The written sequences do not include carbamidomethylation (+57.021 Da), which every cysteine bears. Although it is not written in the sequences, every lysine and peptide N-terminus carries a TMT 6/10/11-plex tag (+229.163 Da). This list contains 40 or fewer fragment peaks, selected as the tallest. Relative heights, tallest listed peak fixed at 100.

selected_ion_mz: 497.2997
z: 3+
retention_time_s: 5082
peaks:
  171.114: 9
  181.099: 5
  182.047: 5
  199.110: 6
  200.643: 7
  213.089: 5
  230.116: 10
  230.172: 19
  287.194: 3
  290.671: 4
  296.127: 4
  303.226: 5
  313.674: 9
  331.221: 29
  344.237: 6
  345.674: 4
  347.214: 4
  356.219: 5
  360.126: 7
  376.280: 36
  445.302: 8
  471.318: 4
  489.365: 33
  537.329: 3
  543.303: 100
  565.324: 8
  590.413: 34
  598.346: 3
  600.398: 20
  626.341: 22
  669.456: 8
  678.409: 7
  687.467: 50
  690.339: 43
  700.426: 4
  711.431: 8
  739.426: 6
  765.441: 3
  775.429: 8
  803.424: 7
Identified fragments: 376.280 -> y1 +K | 489.365 -> y2 +L | 590.413 -> y3 +T | 687.467 -> y4 +P | 344.237 -> y4²⁺ | 331.221 -> b1 +T | 543.303 -> b3 +PD | 690.339 -> b4 +M[+15.9949] | 803.424 -> b5 +L | 287.194 -> y3-NH3²⁺ | 669.456 -> y4-H2O | 626.341 -> b4-CH4SO | 739.426 -> b5-CH4SO | 303.226 -> a1 | 775.429 -> a5 | 171.114 -> PT-CO internal | 181.099 -> PT-H2O internal | 199.110 -> PT internal | 213.089 -> PD internal | 360.126 -> PDM[+15.9949] internal | 230.172 -> tag ion
Possible identities:
1. TPDM[+15.9949]LPTLK	0.99
Modifications: oxidation on M4
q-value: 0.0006
Order taken from the database: P2-D3

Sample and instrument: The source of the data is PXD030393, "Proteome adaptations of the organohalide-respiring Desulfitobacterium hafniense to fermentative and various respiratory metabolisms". Species: Desulfitobacterium hafniense DCB-2. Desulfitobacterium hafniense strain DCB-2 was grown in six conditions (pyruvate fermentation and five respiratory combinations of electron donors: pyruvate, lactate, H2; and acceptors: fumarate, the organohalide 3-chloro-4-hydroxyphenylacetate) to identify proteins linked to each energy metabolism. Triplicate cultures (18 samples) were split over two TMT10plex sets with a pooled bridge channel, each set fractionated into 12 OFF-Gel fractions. Sample details: strain: DCB-2; material: cells; extract: OFF-Gel peptide fraction; fraction: 06. The protein sample was treated with trypsin for digestion. The measurements used Orbitrap Fusion Lumos as the mass spectrometer and HCD for fragmentation.